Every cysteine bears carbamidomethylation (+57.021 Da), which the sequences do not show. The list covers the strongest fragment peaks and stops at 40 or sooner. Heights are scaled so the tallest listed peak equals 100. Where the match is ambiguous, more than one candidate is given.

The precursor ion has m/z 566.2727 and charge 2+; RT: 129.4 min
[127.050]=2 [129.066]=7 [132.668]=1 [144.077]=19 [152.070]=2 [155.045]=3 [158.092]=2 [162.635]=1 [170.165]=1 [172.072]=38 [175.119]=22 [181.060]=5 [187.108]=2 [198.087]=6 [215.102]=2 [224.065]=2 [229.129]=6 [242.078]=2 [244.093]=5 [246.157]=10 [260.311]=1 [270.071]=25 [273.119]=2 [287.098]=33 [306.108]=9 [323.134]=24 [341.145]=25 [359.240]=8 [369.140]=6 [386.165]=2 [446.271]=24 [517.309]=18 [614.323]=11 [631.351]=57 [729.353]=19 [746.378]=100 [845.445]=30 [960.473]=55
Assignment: [Carbamyl]-QDVDNASLAR
Confidence: 65%
Interpreted peaks: y7 = 746.378, y6 = 631.351, y9 = 960.473, b1 = 172.072, b2 = 287.098, y8 = 845.445, b2-NH3 = 270.071, y4 = 446.271, y1 = 175.119, a1 = 144.077, y7-NH3 = 729.353, y5 = 517.309, y6-NH3 = 614.323, y2 = 246.157, y3 = 359.240, b3-NH3 = 369.140, y2-NH3 = 229.129, y1-NH3 = 158.092, b3 = 386.165, int DV = 215.102, int DV-CO = 187.108, int NAS = 273.119

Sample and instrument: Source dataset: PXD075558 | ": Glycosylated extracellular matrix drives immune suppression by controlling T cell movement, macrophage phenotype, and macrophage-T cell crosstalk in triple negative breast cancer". Sample from Homo sapiens. The digesting enzyme was trypsin. The instrument used was Q Exactive.